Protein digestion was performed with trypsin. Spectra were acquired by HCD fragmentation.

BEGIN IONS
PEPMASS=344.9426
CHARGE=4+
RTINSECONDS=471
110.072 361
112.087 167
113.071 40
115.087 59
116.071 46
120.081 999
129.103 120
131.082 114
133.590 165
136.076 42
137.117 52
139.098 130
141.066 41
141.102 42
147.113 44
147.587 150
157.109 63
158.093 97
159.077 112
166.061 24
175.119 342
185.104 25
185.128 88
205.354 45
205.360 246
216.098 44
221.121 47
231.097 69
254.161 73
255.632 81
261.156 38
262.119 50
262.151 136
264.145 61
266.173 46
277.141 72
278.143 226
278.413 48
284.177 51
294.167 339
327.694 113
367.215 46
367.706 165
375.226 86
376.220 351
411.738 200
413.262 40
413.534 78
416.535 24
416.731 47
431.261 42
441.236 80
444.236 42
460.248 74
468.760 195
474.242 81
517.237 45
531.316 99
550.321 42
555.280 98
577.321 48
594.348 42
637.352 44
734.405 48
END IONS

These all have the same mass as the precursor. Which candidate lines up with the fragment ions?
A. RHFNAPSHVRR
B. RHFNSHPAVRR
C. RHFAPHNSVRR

RHFNAPSHVRR, choice A. Matched fragment ions of the b and y series: 12 for A, 10 for B and 7 for C.

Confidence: confident, 99%
Ion assignments: immonium H at 110.072 | immonium R-NH3 at 112.087 | immonium F at 120.081 | b2²⁺ at 147.587 | y1-H2O at 157.109 | y1-NH3 at 158.093 | y1 at 175.119 | b3²⁺ at 221.121 | int FN at 262.119 | a2 at 266.173 | b2-NH3 at 277.141 | b4²⁺ at 278.143 | y4²⁺ at 284.177 | b2 at 294.167 | y5²⁺ at 327.694 | y6-H2O²⁺ at 367.215 | y6-NH3²⁺ at 367.706 | y6²⁺ at 376.220 | y7²⁺ at 411.738 | y3-NH3 at 413.262 | b3 at 441.236 | y8-NH3²⁺ at 460.248 | y8²⁺ at 468.760 | y4-NH3 at 550.321 | b4 at 555.280 | int PSHVR at 577.321 | y5-NH3 at 637.352 | y6-NH3 at 734.405